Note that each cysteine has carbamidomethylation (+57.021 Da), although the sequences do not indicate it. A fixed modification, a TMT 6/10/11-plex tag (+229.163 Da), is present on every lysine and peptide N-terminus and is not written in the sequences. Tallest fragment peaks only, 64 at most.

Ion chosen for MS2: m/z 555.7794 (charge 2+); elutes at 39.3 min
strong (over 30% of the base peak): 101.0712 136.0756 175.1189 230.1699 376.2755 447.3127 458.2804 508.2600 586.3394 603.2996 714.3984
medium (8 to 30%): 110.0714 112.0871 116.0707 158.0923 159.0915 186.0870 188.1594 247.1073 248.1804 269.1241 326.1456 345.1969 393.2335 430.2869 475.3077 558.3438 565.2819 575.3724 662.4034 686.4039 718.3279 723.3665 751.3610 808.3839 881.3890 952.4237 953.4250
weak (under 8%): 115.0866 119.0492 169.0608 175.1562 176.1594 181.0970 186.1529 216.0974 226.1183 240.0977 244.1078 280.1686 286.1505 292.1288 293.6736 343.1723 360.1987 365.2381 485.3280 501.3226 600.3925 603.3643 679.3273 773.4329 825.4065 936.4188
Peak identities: {"y1": 175.1189, "y3": 360.1987, "y5": 603.2996, "y6": 718.3279, "b1": 393.2335, "b2": 508.2600, "b3": 565.2819, "b4": 751.3610, "b5": 808.3839, "y1-NH3": 158.0923, "y2-NH3": 286.1505, "y3-NH3": 343.1723, "a1": 365.2381, "a4": 723.3665, "Q immonium": 101.0712, "R-NH3 immonium": 112.0871, "Y immonium": 136.0756, "W immonium": 159.0915, "intact tag": 230.1699}
Candidates, best first:
#1 YDGWGQR (secure, 99%)
Modified residues: only the fixed ones | Molecular formula: C47[13C]4H72N13[15N]O14 | Precursor mass error: -1.3 ppm | Backbone bonds with an ion: 6 of 6 | Species: Oreochromis niloticus | Cleavage: one end was not made by the enzyme | Residues the ladder does not order: none

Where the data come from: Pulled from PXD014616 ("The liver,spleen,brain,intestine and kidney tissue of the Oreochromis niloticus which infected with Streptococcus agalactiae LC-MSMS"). The sample under study is from Oreochromis niloticus niloticus. Sample conditions: fraction: 10. Protease: trypsin. These are HCD spectra acquired on Q Exactive.